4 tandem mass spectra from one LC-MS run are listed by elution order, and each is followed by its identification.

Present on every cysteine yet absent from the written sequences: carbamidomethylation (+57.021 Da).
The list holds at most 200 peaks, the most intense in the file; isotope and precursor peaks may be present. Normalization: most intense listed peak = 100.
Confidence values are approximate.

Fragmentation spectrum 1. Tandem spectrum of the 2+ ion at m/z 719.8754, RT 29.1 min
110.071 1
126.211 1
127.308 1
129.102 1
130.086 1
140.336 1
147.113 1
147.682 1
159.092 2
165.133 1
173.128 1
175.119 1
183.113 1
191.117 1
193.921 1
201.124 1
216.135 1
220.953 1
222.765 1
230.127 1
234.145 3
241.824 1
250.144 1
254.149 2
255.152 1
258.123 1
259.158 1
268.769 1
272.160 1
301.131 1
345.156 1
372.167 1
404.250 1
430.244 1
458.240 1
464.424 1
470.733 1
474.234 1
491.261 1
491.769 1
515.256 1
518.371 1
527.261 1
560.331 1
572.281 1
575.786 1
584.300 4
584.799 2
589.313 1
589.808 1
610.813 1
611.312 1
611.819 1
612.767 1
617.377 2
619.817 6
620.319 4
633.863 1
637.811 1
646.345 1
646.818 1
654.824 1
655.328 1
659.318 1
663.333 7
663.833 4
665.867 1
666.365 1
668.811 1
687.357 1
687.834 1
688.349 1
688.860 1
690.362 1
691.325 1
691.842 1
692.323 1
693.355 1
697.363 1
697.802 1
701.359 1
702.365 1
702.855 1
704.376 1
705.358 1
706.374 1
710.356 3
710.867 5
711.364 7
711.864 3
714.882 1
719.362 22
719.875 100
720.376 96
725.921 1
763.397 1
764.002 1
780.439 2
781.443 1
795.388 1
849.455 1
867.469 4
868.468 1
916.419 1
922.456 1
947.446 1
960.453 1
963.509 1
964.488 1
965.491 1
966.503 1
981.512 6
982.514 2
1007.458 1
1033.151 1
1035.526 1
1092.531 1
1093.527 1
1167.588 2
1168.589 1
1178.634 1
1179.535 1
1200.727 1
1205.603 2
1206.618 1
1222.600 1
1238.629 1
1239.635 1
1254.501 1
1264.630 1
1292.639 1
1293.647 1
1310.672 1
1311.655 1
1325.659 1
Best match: ISAWNSYGRGLSK 0.99
Share of listed intensity explained: 86%
Observed mass: 1437.736 Da
Annotated peaks: y1-H2O = 129.102; y1-NH3 = 130.086; y1 = 147.113; imm W = 159.092; a2 = 173.128; b2-H2O = 183.113; b2 = 201.124; y2-H2O = 216.135; internal-AW-CO = 230.127; y2 = 234.145; b3-H2O = 254.149; b3-H2O M+1 = 255.152; internal-AW = 258.123; b3 = 272.160; internal-WN = 301.131; internal-SAW = 345.156; internal-AWN = 372.167; y4 = 404.250; a4 = 430.244; b4 = 458.240; y9++ = 491.261; b5 = 572.281; y10-NH3++ = 575.786; y10++ = 584.300; y10++ M+1 = 584.799; y11-H2O++ = 610.813; y11-NH3++ = 611.312; y6 = 617.377; y11++ = 619.817; y11++ M+1 = 620.319; b12-H2O++ = 637.811; b12++ = 646.818; y12-NH3++ = 654.824; y12-NH3++ M+1 = 655.328; b6 = 659.318; y12++ = 663.333; y12++ M+1 = 663.833; p-H2O++ = 710.867; p-NH3++ = 711.364; p-NH3++ M+1 = 711.864; p++ = 719.875; p++ M+1 = 720.376; y7 = 780.439; y7 M+1 = 781.443; y8-H2O = 849.455; y8 = 867.469; y8 M+1 = 868.468; y9-H2O = 963.509; y9-NH3 = 964.488; y9-NH3 M+1 = 965.491; y9-NH3 M+2 = 966.503; y9 = 981.512; y9 M+1 = 982.514; b10 = 1092.531; b10 M+1 = 1093.527; y10 = 1167.588; y10 M+1 = 1168.589; b11 = 1205.603; y11 = 1238.629; y11 M+1 = 1239.635; b12 = 1292.639; b12 M+1 = 1293.647; y12 = 1325.659

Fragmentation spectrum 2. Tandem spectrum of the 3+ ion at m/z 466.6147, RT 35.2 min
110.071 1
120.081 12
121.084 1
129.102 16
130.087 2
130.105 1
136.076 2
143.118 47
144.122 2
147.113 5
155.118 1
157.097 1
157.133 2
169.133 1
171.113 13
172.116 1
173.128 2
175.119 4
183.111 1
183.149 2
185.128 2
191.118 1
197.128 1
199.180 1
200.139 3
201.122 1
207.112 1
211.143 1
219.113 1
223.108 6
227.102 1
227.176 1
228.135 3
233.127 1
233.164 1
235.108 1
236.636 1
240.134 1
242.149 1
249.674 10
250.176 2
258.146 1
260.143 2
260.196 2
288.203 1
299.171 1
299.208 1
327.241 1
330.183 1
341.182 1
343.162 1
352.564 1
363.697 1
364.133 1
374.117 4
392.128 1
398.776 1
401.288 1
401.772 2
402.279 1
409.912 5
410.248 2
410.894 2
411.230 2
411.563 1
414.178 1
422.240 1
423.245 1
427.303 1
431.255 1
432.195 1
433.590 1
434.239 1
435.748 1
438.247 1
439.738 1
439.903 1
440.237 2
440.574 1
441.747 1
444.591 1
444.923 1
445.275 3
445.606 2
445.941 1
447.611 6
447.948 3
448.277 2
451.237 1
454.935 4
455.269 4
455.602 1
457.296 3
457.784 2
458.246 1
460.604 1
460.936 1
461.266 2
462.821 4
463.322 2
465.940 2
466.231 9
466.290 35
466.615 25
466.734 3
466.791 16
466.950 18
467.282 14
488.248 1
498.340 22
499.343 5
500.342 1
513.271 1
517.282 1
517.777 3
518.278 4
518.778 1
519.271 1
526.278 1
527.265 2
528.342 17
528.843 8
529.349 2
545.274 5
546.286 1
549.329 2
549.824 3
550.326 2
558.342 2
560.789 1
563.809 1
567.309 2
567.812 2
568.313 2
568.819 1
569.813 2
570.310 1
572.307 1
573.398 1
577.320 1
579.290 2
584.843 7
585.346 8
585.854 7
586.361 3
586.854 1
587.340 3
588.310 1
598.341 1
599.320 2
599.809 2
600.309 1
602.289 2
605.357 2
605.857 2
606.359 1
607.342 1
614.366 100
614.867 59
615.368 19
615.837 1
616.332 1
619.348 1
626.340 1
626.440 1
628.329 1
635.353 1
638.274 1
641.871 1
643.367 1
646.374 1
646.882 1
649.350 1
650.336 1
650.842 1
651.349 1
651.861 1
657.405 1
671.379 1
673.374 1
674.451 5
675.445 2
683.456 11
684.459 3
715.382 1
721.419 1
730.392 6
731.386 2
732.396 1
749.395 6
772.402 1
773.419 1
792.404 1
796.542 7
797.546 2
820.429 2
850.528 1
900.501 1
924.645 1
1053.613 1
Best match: GLGDMKLGKPLLR 0.99
Share of listed intensity explained: 58%
Observed mass: 1396.822 Da
Annotated peaks: a2 = 143.118; a2 M+1 = 144.122; b2 = 171.113; b2 M+1 = 172.116; y1 = 175.119; internal-PL-CO = 183.149; internal-LL-CO = 199.180; a3 = 200.139; internal-PL = 211.143; internal-LL = 227.176; b3 = 228.135; y4++ = 249.674; y4++ M+1 = 250.176; internal-MK = 260.143; y2 = 288.203; internal-KLG = 299.208; b4 = 343.162; y7++ = 398.776; y3 = 401.288; y11+++ = 409.912; y11+++ M+1 = 410.248; internal-KLGK = 427.303; internal-GDMK = 432.195; b9-H2O++ = 441.747; y12+++ = 447.611; y12+++ M+1 = 447.948; p-NH3+++ = 460.936; y8++ = 462.821; y8++ M+1 = 463.322; p+++ = 466.615; p+++ M+1 = 466.950; p+++ M+2 = 467.282; y4 = 498.340; y4 M+1 = 499.343; y4 M+2 = 500.342; y9++ = 528.342; y9++ M+1 = 528.843; y9++ M+2 = 529.349; y11-H2O++ = 605.357; y11-NH3++ = 605.857; y11-NH3++ M+1 = 606.359; y11++ = 614.366; y11++ M+1 = 614.867; y11++ M+2 = 615.368; y5 = 626.440; y6 = 683.456; y6 M+1 = 684.459; b7 = 715.382; b8 = 772.402; y7 = 796.542; y7 M+1 = 797.546; b9 = 900.501; y8 = 924.645

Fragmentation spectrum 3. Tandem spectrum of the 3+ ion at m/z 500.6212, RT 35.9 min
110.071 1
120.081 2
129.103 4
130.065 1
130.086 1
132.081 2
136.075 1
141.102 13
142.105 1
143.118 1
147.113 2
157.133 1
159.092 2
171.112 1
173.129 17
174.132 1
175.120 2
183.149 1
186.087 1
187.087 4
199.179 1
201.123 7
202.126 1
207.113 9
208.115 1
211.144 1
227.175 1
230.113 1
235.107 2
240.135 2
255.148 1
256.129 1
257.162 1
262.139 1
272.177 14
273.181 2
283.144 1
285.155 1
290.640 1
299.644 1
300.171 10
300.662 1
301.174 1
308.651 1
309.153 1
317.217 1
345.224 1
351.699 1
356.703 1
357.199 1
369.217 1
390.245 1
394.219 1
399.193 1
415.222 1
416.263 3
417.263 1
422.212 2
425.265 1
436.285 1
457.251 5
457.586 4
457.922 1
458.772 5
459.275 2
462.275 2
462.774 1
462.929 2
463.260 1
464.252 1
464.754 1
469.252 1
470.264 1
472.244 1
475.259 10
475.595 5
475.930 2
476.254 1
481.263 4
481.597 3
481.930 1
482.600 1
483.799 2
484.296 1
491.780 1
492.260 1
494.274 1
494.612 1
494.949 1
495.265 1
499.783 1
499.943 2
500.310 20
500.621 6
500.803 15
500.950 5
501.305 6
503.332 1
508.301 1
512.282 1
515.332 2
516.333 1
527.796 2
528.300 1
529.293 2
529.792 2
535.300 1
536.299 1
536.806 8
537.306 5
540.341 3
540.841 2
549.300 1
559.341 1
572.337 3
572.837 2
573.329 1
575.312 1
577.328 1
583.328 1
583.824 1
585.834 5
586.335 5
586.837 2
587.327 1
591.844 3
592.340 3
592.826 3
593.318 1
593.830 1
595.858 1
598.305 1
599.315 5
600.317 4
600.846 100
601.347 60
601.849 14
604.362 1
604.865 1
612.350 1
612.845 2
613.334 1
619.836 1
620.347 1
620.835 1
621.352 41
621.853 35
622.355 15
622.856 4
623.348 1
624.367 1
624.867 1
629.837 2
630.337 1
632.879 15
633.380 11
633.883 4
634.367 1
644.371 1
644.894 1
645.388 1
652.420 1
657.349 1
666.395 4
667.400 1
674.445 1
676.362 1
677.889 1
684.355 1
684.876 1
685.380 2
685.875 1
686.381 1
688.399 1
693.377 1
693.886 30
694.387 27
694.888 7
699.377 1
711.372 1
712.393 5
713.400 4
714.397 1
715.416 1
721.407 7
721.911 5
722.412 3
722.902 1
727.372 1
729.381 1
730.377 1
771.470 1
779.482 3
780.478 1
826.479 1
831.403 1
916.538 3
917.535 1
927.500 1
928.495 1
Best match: LWGAGVHLYLSRK 0.99
Share of listed intensity explained: 45%
Observed mass: 1498.842 Da
Annotated peaks: imm H = 110.071; y1-H2O = 129.103; y1-NH3 = 130.086; imm Y = 136.075; y1 = 147.113; imm W = 159.092; internal-LS-CO = 173.129; internal-LS-CO M+1 = 174.132; internal-GAG = 186.087; internal-LS = 201.123; internal-LS M+1 = 202.126; a2 = 272.177; a2 M+1 = 273.181; internal-GAGV = 285.155; b2 = 300.171; b2 M+1 = 301.174; y3 = 390.245; y7++ = 458.772; y7++ M+1 = 459.275; y12+++ = 462.929; y12+++ M+1 = 463.260; p+++ = 500.621; y4 = 503.332; y10++ = 572.337; y10++ M+1 = 572.837; y11-H2O++ = 591.844; y11++ = 600.846; y11++ M+1 = 601.347; y11++ M+2 = 601.849; y5 = 666.395; y5 M+1 = 667.400; y12-H2O++ = 684.876; y12-NH3++ = 685.380; y12++ = 693.886; y12++ M+1 = 694.387; y12++ M+2 = 694.888; y6 = 779.482; y7 = 916.538; y7 M+1 = 917.535

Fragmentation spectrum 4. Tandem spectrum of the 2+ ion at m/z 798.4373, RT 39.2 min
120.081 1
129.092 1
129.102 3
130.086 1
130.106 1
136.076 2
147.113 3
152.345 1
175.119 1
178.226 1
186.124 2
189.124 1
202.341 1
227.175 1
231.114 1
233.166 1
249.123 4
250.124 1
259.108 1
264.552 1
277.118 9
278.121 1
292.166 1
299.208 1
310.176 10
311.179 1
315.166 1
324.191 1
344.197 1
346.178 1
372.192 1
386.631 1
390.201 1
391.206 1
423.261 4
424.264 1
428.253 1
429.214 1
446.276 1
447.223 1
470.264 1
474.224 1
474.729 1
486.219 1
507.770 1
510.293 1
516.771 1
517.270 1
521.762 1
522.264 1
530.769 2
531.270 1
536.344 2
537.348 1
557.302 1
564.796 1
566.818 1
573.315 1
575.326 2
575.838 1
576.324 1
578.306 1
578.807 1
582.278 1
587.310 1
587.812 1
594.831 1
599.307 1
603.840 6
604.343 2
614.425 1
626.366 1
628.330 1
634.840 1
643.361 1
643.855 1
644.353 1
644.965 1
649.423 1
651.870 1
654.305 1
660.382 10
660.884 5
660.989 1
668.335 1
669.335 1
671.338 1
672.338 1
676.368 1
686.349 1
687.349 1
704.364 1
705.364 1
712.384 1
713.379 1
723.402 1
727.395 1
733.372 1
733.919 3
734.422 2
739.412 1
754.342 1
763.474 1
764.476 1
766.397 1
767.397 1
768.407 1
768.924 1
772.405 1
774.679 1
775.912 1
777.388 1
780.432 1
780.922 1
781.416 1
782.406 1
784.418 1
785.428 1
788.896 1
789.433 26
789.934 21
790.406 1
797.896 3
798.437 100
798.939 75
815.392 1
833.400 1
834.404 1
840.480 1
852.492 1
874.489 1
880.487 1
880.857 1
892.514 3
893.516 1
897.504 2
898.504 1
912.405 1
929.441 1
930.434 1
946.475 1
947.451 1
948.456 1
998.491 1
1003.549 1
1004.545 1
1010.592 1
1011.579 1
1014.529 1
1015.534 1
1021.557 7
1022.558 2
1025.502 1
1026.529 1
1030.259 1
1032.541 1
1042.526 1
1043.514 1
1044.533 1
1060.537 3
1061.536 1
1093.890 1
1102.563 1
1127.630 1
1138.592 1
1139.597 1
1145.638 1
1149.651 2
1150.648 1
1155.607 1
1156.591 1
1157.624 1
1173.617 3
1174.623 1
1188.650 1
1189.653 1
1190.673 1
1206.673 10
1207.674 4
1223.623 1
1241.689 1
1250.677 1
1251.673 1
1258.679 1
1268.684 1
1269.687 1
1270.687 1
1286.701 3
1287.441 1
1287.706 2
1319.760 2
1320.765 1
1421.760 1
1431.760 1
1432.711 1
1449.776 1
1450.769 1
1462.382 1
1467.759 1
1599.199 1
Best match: EFIGKEENILLYK 0.99
Share of listed intensity explained: 93%
Observed mass: 1594.860 Da
Annotated peaks: imm F = 120.081; y1-H2O = 129.102; y1-NH3 = 130.086; y1-H2O M+1 = 130.106; imm Y = 136.076; y1 = 147.113; internal-GK = 186.124; internal-IL = 227.175; a2 = 249.123; a2 M+1 = 250.124; b2-H2O = 259.108; b2 = 277.118; b2 M+1 = 278.121; y2-H2O = 292.166; internal-IGK = 299.208; y2 = 310.176; y2 M+1 = 311.179; internal-GKE = 315.166; b3-H2O = 372.192; b3 = 390.201; b3 M+1 = 391.206; y3 = 423.261; y3 M+1 = 424.264; internal-IGKE = 428.253; b4-H2O = 429.214; internal-FIGK = 446.276; b4 = 447.223; internal-ENIL = 470.264; b8++ = 474.224; b8++ M+1 = 474.729; internal-EENI = 486.219; b9-H2O++ = 521.762; b9-H2O++ M+1 = 522.264; b9++ = 530.769; b9++ M+1 = 531.270; y4 = 536.344; y4 M+1 = 537.348; b5-H2O = 557.302; y9-NH3++ = 566.818; b5 = 575.326; b10-H2O++ = 578.306; b10-H2O++ M+1 = 578.807; b10++ = 587.310; b10++ M+1 = 587.812; y10-H2O++ = 594.831; y10++ = 603.840; y10++ M+1 = 604.343; b11-H2O++ = 634.840; b11++ = 643.855; b11++ M+1 = 644.353; y5 = 649.423; y11-NH3++ = 651.870; y11++ = 660.382; y11++ M+1 = 660.884; a6 = 676.368; b6-H2O = 686.349; b6-H2O M+1 = 687.349; b6 = 704.364; b6 M+1 = 705.364; y12++ = 733.919; y12++ M+1 = 734.422; y6 = 763.474; y6 M+1 = 764.476; p-H2O++ = 789.433; p-H2O++ M+1 = 789.934; p++ = 798.437; p++ M+1 = 798.939; b7-H2O = 815.392; b7 = 833.400; b7 M+1 = 834.404; y7 = 892.514; y7 M+1 = 893.516; b8-H2O = 929.441; b8 = 947.451; b8 M+1 = 948.456; y8-H2O = 1003.549; y8-H2O M+1 = 1004.545; y8 = 1021.557; y8 M+1 = 1022.558; a9 = 1032.541; b9-H2O = 1042.526; b9-NH3 = 1043.514; b9 = 1060.537; b9 M+1 = 1061.536; y9 = 1149.651; y9 M+1 = 1150.648; b10-H2O = 1155.607; b10-NH3 = 1156.591; b10 = 1173.617; b10 M+1 = 1174.623; y10-H2O = 1188.650; y10-H2O M+1 = 1189.653; y10 = 1206.673; y10 M+1 = 1207.674; b11-H2O = 1268.684; b11-H2O M+1 = 1269.687; b11-H2O M+2 = 1270.687; b11 = 1286.701; b11 M+1 = 1287.706; y11 = 1319.760; y11 M+1 = 1320.765; a12 = 1421.760; b12-H2O = 1431.760; b12 = 1449.776; b12 M+1 = 1450.769

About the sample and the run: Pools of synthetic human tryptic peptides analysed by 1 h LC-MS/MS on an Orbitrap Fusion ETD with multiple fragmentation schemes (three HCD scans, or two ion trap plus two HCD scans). Experimental condition: run type: standard. Frag. method: HCD. The peptides are synthetic standards.